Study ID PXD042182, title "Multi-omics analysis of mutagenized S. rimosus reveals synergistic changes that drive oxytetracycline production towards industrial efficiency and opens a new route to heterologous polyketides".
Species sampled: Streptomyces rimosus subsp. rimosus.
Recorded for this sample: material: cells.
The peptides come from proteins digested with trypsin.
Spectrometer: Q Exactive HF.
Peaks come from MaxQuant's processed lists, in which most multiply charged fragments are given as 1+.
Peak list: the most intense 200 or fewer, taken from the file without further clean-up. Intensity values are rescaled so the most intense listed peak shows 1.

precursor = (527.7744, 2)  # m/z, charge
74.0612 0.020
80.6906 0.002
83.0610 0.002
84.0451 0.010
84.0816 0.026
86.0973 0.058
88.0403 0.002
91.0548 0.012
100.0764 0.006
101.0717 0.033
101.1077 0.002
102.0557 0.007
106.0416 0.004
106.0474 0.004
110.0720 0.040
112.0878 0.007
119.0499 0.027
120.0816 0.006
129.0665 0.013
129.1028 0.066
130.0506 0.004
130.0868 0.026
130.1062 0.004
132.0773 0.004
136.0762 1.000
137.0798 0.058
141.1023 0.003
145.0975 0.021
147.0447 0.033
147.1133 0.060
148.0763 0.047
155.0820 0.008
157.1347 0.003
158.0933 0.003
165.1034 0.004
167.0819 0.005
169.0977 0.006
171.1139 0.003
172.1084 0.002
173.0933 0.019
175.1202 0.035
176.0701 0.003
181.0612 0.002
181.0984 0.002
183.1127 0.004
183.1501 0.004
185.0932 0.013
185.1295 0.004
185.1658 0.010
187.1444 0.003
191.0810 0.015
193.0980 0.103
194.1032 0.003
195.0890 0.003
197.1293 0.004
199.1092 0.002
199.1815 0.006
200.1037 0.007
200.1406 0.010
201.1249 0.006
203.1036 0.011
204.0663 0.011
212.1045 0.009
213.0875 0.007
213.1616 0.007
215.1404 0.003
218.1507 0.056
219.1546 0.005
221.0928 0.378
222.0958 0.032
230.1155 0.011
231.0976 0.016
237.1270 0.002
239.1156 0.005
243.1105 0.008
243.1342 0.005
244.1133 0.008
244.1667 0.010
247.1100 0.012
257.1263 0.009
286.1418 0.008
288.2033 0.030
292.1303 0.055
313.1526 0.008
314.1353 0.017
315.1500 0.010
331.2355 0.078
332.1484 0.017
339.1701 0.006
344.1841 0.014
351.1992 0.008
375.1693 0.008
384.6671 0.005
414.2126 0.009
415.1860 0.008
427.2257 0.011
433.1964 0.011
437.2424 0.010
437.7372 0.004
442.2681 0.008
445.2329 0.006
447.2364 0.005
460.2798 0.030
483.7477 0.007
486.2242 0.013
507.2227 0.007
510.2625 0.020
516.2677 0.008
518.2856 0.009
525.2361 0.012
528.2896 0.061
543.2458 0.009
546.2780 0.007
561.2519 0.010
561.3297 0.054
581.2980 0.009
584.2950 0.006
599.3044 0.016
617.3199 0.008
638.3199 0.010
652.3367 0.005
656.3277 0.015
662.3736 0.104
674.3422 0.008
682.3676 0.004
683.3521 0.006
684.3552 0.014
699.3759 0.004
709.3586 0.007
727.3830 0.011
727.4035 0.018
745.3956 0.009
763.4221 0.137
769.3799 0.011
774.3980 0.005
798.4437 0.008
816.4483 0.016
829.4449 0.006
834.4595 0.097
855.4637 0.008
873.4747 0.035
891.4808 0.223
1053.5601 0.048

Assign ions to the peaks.
147.1133 (y1+ +K), 218.1507 (y2+ +A), 331.2355 (y3+ +L), 460.2798 (y4+ +E), 561.3297 (y5+ +T), 662.3736 (y6+ +T), 763.4221 (y7+ +T), 834.4595 (y8+ +A), 891.4808 (y9+ +G), 221.0928 (b2+ +YG), 292.1303 (b3+ +A), 129.1028 (y1-H2O+), 130.0868 (y1-NH3+), 200.1406 (y2-H2O+), 201.1249 (y2-NH3+), 442.2681 (y4-H2O+), 816.4483 (y8-H2O+), 873.4747 (y9-H2O+), 437.2424 (y9-H2O++), 375.1693 (b4-H2O+), 193.0980 (a2+), 101.0717 (int GA-CO), 129.0665 (int GA), 145.0975 (int AT-CO), 155.0820 (int AT-H2O), 157.1347 (int LA-CO), 173.0933 (int AT), 185.0932 (int TT-H2O), 185.1295 (int LA), 203.1036 (int TT), 212.1045 (int GAT-H2O), 213.0875 (int TE-H2O), 215.1404 (int EL-CO), 230.1155 (int GAT), 231.0976 (int TE), 243.1342 (int EL), 314.1353 (int TTE-H2O), 332.1484 (int TTE), 344.1841 (int TEL), 433.1964 (int TTTE), 445.2329 (int TTEL), 74.0612 (imm T), 84.0451 (imm E-H2O), 84.0816 (imm K-NH3), 86.0973 (imm L/I), 101.1077 (imm K), 102.0557 (imm E), 136.0762 (imm Y), 130.1062 (y1-H2O+ isotope), 137.0798 (imm Y isotope), 194.1032 (a2+ isotope), 219.1546 (y2+ isotope), 222.0958 (b2+ isotope)

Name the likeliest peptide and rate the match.
YGATTTELAK [confident, 99%]